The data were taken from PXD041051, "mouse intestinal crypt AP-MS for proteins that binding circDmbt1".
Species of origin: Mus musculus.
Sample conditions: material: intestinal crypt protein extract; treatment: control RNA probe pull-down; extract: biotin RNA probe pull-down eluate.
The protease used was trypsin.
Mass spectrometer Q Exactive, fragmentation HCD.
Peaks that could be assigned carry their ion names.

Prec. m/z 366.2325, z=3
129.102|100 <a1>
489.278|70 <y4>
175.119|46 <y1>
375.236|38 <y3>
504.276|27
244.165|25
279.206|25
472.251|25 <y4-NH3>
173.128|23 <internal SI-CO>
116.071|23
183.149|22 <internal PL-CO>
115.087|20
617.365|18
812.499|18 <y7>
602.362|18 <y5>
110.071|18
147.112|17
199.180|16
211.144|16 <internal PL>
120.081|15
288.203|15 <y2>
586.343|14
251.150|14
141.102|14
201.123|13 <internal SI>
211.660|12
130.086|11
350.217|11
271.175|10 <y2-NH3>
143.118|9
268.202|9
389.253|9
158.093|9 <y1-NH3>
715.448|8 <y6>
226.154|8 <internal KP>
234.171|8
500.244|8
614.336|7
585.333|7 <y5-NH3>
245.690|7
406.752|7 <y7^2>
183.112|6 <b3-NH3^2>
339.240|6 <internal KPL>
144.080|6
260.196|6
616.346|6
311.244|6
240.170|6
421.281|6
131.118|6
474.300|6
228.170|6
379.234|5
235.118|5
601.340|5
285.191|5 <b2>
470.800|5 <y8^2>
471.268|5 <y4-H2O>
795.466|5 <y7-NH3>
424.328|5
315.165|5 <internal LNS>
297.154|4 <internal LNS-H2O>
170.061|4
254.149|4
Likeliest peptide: (cam)-VKPLLNSIR, probability 85%; or another sequence or form, probability 15%
Formula: C49H89N15O13; Monoisotopic mass: 1095.6764 Da; Precursor mass error: -0.7 ppm; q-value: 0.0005; Order not fixed by the main ion series: none